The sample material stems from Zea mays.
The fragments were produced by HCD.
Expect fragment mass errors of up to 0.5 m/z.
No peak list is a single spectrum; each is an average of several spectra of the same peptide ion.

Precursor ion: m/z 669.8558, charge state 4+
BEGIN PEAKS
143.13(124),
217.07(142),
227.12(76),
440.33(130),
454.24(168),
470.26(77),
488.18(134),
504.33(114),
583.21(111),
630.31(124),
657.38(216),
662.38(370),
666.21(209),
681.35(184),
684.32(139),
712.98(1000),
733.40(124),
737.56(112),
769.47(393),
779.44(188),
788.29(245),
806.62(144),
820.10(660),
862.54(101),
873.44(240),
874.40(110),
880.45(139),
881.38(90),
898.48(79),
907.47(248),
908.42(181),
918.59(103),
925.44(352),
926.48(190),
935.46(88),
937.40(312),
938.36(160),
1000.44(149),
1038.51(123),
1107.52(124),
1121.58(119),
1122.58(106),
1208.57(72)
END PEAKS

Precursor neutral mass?
Evaluating 4 × (m/z − 1.00728) gives 2675.394 Da.

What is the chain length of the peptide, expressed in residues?
25 residues.

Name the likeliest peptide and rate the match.
IKPDLEAGTITITDTGIGM[+15.9949]TKDELK - 99%

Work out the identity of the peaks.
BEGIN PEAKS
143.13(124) [unassigned],
217.07(142) [unassigned],
227.12(76) [unassigned],
440.33(130) [unassigned],
454.24(168) [b4],
470.26(77) [unassigned],
488.18(134) [unassigned],
504.33(114) [y4],
583.21(111) [unassigned],
630.31(124) [unassigned],
657.38(216) [unassigned],
662.38(370) [y12 2+],
666.21(209) [unassigned],
681.35(184) [unassigned],
684.32(139) [unassigned],
712.98(1000) [y13 2+],
733.40(124) [y6],
737.56(112) [unassigned],
769.47(393) [y14 2+],
779.44(188) [unassigned],
788.29(245) [unassigned],
806.62(144) [unassigned],
820.10(660) [y15 2+],
862.54(101) [unassigned],
873.44(240) [unassigned],
874.40(110) [unassigned],
880.45(139) [y7],
881.38(90) [y7 M+1],
898.48(79) [unassigned],
907.47(248) [b9-H2O],
908.42(181) [b9-H2O M+1],
918.59(103) [unassigned],
925.44(352) [b9],
926.48(190) [b9 M+1],
935.46(88) [unassigned],
937.40(312) [y8],
938.36(160) [y8 M+1],
1000.44(149) [unassigned],
1038.51(123) [b10],
1107.52(124) [y10],
1121.58(119) [b11-H2O],
1122.58(106) [unassigned],
1208.57(72) [y11]
END PEAKS